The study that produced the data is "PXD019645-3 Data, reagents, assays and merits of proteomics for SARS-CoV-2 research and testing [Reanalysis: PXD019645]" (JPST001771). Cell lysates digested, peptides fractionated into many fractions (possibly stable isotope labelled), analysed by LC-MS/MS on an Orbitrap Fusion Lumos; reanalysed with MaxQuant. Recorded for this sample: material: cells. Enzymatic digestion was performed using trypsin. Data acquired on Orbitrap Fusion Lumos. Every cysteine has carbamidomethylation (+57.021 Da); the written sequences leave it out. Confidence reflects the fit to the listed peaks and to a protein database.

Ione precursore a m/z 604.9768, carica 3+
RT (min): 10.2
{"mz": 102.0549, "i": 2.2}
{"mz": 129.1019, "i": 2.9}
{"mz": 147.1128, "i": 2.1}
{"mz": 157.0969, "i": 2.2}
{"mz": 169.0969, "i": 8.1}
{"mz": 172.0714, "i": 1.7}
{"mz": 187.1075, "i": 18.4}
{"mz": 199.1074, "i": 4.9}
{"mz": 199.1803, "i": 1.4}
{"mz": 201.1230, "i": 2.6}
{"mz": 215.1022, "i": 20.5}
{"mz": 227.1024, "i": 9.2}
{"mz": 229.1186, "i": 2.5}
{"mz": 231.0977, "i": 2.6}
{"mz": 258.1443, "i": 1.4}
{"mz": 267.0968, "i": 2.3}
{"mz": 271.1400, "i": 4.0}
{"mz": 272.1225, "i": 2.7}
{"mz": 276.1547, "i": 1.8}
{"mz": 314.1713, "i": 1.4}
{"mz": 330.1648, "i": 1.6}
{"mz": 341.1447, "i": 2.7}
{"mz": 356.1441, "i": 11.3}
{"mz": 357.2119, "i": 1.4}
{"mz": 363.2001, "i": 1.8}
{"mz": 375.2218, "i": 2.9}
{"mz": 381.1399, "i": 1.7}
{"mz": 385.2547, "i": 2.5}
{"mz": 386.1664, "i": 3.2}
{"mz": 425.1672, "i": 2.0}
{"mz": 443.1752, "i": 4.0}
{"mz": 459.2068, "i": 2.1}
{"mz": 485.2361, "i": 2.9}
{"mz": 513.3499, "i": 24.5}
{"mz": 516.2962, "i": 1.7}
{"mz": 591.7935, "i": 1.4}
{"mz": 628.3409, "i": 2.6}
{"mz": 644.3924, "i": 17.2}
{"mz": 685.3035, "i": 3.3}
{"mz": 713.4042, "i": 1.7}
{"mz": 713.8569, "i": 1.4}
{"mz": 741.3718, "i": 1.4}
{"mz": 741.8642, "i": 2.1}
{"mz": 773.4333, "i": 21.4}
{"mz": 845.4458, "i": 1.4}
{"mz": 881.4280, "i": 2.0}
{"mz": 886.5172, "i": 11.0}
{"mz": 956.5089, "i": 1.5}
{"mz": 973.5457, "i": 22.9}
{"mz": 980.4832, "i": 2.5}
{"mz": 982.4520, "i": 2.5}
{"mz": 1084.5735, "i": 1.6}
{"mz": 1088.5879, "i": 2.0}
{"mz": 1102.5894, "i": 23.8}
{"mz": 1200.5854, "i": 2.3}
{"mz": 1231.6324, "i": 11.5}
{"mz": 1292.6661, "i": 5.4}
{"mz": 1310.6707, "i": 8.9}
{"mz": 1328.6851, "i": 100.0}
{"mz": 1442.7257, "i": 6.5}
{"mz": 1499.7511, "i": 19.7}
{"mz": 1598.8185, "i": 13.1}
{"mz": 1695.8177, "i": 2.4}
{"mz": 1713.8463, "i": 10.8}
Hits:
1. VDVGNPEESLEMPLRK	99%
Monoisotopic mass: 1811.9087 Da
Precursor error: -0.1 ppm
Explained intensity: 86%
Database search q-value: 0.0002
Observed mass: 1811.909 Da
Residues the ladder does not order: P13-R15
Fragment assignments: 102.0549 [imm(E)], 129.1019 [y1-H2O], 147.1128 [y1], 157.0969 [internal VG], 172.0714 [internal GN], 187.1075 [a2], 199.1074 [internal PE-CO], 201.1230 [internal SL], 215.1022 [b2], 227.1024 [internal PE], 271.1400 [internal VGN], 272.1225 [internal DVG], 314.1713 [b3], 330.1648 [internal ESL], 341.1447 [internal NPE], 356.1441 [internal PEE], 386.1664 [internal DVGN], 443.1752 [internal PEES], 459.2068 [internal EESL], 485.2361 [b5], 513.3499 [y4], 644.3924 [y5], 685.3035 [internal PEESLE], 741.3718 [y13-H2O^2], 741.8642 [y13-NH3^2], 773.4333 [y6], 886.5172 [y7], 973.5457 [y8], 1084.5735 [y9-H2O], 1102.5894 [y9], 1231.6324 [y10], 1310.6707 [y11-H2O], 1328.6851 [y11], 1442.7257 [y12], 1499.7511 [y13], 1598.8185 [y14], 1713.8463 [y15]